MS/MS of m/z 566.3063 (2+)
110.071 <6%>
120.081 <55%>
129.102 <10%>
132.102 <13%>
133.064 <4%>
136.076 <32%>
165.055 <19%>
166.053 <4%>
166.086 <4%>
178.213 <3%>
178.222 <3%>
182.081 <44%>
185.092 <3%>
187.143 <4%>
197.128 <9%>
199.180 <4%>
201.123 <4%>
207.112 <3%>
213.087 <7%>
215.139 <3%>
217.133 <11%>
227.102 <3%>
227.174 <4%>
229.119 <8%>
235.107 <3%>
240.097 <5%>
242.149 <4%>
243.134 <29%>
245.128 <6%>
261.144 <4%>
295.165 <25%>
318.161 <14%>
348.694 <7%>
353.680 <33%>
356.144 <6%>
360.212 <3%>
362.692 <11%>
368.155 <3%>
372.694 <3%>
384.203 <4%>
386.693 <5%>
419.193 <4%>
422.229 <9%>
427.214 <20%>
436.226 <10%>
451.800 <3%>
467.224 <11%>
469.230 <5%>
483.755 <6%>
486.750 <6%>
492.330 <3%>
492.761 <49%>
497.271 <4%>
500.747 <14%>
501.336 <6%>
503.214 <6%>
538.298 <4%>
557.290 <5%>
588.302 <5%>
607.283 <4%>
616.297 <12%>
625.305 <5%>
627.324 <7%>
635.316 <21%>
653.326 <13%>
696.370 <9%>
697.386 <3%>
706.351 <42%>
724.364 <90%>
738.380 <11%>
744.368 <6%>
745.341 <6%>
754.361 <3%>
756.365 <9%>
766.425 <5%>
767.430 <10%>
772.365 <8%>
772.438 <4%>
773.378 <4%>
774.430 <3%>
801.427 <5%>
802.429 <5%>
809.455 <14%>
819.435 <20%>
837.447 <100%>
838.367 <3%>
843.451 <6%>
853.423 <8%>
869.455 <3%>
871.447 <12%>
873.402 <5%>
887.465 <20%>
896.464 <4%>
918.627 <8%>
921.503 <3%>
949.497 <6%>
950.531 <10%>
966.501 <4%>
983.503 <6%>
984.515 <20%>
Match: HTEVVSALLY (99%)
Error: +0.8 ppm; Bond coverage: 6 of 9; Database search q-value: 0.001; Taxon: Homo sapiens; Measured neutral mass: 1130.598 Da; Stretches of unproven order: H1-E3, V5-S6
Marked peaks:
| m/z | ion |
|---|---|
| 182.081 | y1 |
| 295.165 | y2 |
| 368.155 | b3 |
| 467.224 | b4 |
| 653.326 | b6 |
| 724.364 | b7 |
| 837.447 | b8 |
| 950.531 | b9 |
| 635.316 | b6-H2O |
| 318.161 | b6-H2O++ |
| 706.351 | b7-H2O |
| 353.680 | b7-H2O++ |
| 819.435 | b8-H2O |
| 696.370 | a7 |
| 809.455 | a8 |
| 199.180 | internal-LL-CO |
| 201.123 | internal-EV-CO |
| 227.174 | internal-LL |
| 229.119 | internal-EV |
| 110.071 | immonium H |
| 136.076 | immonium Y |
Apparently also in the isolation window: FPDKFHVEL, charge 2, m/z 566.30; its peaks: y1 132.102, b2 245.128, y2 261.144, y3 360.212, y4 497.271, y6 772.438, b7 871.447, y7 887.465, y8 984.515

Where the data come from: Origin (species): Homo sapiens. Experimental condition: extract: HLA-I bound peptides (immunoprecipitation). No protease was added before measurement. Spectra were acquired by HCD fragmentation; the instrument was Orbitrap Fusion Lumos.